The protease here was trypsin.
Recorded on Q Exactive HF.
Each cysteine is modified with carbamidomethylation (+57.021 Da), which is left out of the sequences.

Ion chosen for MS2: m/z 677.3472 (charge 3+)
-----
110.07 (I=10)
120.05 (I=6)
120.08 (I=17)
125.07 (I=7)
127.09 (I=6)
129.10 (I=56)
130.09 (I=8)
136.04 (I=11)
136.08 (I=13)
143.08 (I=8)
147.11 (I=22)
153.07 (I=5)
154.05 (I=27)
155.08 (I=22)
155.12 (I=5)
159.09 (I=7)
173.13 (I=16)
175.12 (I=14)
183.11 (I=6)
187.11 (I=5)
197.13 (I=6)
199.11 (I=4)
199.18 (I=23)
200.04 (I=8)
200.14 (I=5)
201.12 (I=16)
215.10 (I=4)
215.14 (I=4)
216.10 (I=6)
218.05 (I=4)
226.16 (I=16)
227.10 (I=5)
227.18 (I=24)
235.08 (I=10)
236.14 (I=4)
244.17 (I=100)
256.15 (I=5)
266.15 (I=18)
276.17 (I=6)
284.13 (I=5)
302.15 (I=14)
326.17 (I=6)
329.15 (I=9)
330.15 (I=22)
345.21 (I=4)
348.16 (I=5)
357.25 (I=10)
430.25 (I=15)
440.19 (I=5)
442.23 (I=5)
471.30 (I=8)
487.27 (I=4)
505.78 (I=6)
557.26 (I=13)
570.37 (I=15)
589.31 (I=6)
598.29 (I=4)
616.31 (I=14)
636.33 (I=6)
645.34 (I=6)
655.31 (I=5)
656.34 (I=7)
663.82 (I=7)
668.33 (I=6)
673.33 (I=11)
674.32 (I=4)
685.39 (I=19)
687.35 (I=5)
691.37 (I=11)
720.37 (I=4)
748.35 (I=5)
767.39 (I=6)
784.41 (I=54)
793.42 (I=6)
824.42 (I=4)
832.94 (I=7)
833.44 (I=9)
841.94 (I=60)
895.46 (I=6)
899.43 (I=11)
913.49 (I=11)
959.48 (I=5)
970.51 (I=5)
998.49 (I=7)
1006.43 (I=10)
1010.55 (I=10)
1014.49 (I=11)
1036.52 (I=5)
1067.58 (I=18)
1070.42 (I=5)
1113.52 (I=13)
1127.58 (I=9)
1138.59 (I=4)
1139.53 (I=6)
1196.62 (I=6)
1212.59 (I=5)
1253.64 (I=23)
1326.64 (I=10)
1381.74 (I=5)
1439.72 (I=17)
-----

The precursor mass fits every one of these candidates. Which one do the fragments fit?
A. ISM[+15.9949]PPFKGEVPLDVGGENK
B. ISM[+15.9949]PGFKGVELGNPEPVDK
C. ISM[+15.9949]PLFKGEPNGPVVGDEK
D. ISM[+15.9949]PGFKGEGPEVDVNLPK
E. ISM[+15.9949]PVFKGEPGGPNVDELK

D fits best. The b and y ion matches total 5 for A, 9 for B, 5 for C, 18 for D and 5 for E.

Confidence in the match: 99%
Annotated peaks:
ion	m/z
imm(F)	120.08
internal PG-CO	127.09
y1-H2O+	129.10
y1-NH3+	130.09
y1+	147.11
internal PG	155.08
a2+	173.13
b2-H2O+	183.11
internal VD-CO	187.11
internal PE-CO	199.11
b2+	201.12
internal VD	215.10
y2-H2O+	226.16
internal PE	227.10
internal SM[+15.9949]	235.08
y2+	244.17
internal FK	276.17
internal EGP	284.13
internal PGF	302.15
internal PEV	326.17
internal DVN	329.15
b3-H2O+	330.15
b3+	348.16
y3+	357.25
internal PGFK	430.25
internal DVNL	442.23
y4+	471.30
internal PGFKG	487.27
y9++	505.78
y5+	570.37
internal PGFKGE	616.31
b13++	673.33
y6+	685.39
y13++	691.37
y15-H2O++	784.41
y15++	793.42
y16-H2O++	832.94
y16-NH3++	833.44
y16++	841.94
y9+	1010.55
y10+	1067.58
y11+	1196.62
y12+	1253.64
y13+	1381.74